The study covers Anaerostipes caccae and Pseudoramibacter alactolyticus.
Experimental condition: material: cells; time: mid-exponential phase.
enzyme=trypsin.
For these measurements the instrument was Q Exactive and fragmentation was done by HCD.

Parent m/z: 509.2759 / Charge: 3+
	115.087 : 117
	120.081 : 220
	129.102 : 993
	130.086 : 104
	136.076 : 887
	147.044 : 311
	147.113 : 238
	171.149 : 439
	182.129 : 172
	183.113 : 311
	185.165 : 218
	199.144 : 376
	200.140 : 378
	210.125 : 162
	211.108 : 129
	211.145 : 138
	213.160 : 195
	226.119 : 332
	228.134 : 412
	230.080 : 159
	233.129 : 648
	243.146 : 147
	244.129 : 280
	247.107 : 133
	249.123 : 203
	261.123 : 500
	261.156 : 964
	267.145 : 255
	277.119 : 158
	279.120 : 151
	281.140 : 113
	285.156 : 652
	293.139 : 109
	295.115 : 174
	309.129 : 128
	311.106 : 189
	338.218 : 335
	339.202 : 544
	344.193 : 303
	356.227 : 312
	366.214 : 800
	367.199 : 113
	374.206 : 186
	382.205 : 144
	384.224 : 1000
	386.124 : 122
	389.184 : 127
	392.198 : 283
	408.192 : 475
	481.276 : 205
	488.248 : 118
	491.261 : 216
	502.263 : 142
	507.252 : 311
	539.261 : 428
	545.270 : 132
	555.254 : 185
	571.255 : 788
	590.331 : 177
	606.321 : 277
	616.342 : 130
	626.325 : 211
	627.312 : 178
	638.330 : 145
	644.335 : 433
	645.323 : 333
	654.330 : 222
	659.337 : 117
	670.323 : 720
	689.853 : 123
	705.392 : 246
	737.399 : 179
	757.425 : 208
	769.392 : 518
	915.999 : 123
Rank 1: QVGVPYIVVFM[Dioxidation]NK
P(correct): 60%
Measured neutral mass: 1524.806 Da
Peak annotations: y1 147.113, y2 261.156, y4 571.255, y5 670.323, y6 769.392, b2 228.134, b3 285.156, b4 384.224, b5 481.276, b6 644.335, b7 757.425, y1-18 129.102, y1-17 130.086, y2-18 243.146, y2-17 244.129, b2-18 210.125, b2-17 211.108, b3-18 267.145, b4-18 366.214, b4-17 367.199, b6-18 626.325, b6-17 627.312, a2 200.140, a4 356.227, a6 616.342, internal-VV-28 171.149, internal-IV-28 185.165, internal-VV 199.144, internal-IV 213.160, internal-PY-28 233.129, internal-PY 261.123, internal-FM[Dioxidation] 311.106, internal-PYI 374.206, immonium F 120.081, immonium Y 136.076